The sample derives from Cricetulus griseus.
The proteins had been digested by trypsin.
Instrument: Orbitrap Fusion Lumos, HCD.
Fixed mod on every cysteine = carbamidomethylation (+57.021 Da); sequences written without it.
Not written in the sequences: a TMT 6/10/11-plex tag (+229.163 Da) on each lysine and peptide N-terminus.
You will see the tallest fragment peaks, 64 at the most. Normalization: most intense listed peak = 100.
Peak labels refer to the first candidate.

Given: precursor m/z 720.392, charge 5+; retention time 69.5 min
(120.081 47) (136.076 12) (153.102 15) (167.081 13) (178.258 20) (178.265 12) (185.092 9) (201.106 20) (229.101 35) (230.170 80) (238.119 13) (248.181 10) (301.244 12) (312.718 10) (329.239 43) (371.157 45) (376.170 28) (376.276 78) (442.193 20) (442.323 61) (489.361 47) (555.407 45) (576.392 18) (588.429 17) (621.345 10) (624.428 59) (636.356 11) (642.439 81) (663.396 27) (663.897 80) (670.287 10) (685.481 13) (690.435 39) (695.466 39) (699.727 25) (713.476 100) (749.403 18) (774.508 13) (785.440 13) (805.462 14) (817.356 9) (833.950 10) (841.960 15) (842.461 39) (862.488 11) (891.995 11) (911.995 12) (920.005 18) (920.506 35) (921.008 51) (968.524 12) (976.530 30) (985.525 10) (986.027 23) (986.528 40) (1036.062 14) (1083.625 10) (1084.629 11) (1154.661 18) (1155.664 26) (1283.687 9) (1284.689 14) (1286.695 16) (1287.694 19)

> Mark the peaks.
376.276 → y1
489.361 → y2
576.392 → y3
690.435 → y4
805.462 → y5
968.524 → y6
663.396 → y7++
841.960 → y10++
920.005 → y12++
985.525 → y13++
329.239 → b1
442.323 → b2
555.407 → b3
642.439 → b4
713.476 → b5
1083.625 → b9
1154.661 → b10
624.428 → b4-H2O
695.466 → b5-H2O
301.244 → a1
685.481 → a5
167.081 → int. PS-H2O
185.092 → int. PS
201.106 → int. PM-CO
229.101 → int. PM
371.157 → int. PSAD
376.170 → int. PMF
442.193 → int. PSADA
636.356 → int. DKY
120.081 → imm(F)
136.076 → imm(Y)
230.170 → tag ion
920.506 → y12++ isotope
921.008 → y12++ 2nd isotope
986.027 → y13++ isotope
986.528 → y13++ 2nd isotope
1084.629 → b9 isotope
1155.664 → b10 isotope

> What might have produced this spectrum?
VIISAPSADAPMFVMGVNQDKYDNSLK [99%]

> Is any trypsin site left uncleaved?
1 altogether: after K21.

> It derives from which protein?
Glyceraldehyde-3-phosphate dehydrogenase (GAPDH, P17244), residues 117 to 143 (not unique: other genes encoding it, 7).

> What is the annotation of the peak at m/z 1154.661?
At m/z 1154.661 the ion is b10, which denotes the first 10 residues (VIISAPSADA), charge 1+.